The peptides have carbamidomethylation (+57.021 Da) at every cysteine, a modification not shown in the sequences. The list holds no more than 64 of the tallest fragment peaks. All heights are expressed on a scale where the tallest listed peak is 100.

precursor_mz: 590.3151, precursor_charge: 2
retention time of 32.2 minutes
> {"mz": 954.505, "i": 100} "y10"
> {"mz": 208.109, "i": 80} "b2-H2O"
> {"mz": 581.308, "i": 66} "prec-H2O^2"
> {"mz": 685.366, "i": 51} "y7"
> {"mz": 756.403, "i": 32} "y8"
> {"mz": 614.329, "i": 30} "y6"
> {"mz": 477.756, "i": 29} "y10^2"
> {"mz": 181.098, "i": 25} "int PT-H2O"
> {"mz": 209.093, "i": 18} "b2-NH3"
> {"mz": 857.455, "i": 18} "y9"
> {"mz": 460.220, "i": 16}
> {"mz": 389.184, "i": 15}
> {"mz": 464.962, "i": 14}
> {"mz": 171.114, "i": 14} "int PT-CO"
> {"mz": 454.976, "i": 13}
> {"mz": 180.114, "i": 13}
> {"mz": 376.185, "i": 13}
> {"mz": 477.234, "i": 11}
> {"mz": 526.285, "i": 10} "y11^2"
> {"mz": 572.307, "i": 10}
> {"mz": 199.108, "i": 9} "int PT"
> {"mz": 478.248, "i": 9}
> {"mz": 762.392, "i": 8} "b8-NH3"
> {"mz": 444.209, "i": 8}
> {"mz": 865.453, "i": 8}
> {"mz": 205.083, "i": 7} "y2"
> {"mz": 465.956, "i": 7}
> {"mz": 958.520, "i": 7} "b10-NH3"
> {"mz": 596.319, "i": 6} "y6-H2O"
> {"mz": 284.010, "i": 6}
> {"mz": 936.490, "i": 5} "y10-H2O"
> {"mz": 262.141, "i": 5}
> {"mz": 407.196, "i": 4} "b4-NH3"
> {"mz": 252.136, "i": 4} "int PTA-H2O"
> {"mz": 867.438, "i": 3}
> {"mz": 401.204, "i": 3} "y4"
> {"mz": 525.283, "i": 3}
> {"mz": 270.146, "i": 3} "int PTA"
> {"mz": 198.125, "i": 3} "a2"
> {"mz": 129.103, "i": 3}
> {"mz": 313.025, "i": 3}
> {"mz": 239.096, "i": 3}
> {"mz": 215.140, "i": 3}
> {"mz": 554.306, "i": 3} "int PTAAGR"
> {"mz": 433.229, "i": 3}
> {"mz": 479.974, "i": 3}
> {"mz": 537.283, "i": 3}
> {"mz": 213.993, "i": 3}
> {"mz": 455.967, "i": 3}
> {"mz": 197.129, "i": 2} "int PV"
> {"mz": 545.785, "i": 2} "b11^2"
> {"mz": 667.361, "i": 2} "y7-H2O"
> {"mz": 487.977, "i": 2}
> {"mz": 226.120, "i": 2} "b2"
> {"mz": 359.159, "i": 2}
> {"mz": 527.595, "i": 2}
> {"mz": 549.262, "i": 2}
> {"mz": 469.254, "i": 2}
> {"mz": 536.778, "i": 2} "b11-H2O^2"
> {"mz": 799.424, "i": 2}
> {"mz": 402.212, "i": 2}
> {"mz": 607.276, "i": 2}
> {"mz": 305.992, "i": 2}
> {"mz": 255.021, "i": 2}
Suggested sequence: QPPTAAGRPVDA
Chance of being right: 99%
Theoretical neutral mass: 1178.6044 Da
Explained intensity: 73%
Backbone bonds with an ion: 9 of 11
Protein: Cytoplasmic dynein 1 light intermediate chain 1 (DYNC1LI1, Q9Y6G9)
Residues: 386-397
Species: Homo sapiens
Precursor neutral mass: 1178.616 Da
Order not fixed by the main ion series: G7-R8, P9-V10

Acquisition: The sample analysed here came from Homo sapiens. The fragments were produced by HCD.